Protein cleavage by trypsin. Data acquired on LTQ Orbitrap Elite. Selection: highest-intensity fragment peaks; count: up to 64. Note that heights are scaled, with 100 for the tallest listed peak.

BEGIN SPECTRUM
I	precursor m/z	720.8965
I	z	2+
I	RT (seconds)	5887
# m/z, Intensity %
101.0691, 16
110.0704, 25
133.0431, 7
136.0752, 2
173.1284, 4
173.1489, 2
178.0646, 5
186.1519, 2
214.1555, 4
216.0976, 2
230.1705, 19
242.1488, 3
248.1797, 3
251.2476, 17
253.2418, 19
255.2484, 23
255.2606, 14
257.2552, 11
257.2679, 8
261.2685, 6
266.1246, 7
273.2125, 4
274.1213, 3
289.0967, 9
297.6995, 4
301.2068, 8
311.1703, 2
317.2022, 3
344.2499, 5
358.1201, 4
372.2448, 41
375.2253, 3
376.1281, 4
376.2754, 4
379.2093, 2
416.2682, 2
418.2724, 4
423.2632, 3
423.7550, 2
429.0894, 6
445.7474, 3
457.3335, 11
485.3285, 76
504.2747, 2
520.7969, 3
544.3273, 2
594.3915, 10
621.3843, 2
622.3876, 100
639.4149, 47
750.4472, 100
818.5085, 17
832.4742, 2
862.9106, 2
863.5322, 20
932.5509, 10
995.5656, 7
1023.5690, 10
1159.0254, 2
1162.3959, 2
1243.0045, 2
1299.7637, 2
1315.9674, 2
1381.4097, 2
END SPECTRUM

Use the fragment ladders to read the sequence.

The neutral mass calculated from the precursor m/z 720.8965 and charge 2+ is 1439.778 Da.

In the b series, reading runs from the N-terminus and begins at a proton (1.007):
b1 301.2068: +300.1995 = A with the terminal +229.16
b2 372.2448: +71.0380 = A
b3 485.3285: +113.0837 = L/I
b4 622.3876: +137.0591 = H
b5 750.4472: +128.0596 = Q
b6 863.5322: +113.0850 = L/I
b7 1023.5690: +160.0368 = C(+57.02)
Subtract the last b ion from the whole peptide (MH+, less water): 399.21 = an open gap

The steps fix (+229.16)-AALHQLC(+57.02)(399.21 Da), where a mass stands for residues that they leave open. Read L as L or I.

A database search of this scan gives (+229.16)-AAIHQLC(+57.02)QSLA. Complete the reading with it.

399.21 = QSLA (calculated 399.212)
The whole peptide comes to 1439.776 Da, against 1439.778 measured.

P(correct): 98%
Peaks accounted for: Imm-H (110.07), Imm-C(cam) (133.04), int(QL-CO) (214.16), int(QS) (216.10), tag ion (230.17), int(QL) (242.15), int(HQ) (266.12), a1 (273.21), int(LC(+57.02)) (274.12), int(C(+57.02)Q) (289.10), b1 (301.21), a2 (344.25), int(C(+57.02)QS-H2O) (358.12), b2 (372.24), int(C(+57.02)QS) (376.13), int(IHQ) (379.21), b6-H2O^2 (423.26), b6-NH3^2 (423.76), a3 (457.33), b3 (485.33), a4 (594.39), b4 (622.39), b5 (750.45), b6 (863.53), a7 (995.57), b7 (1023.57)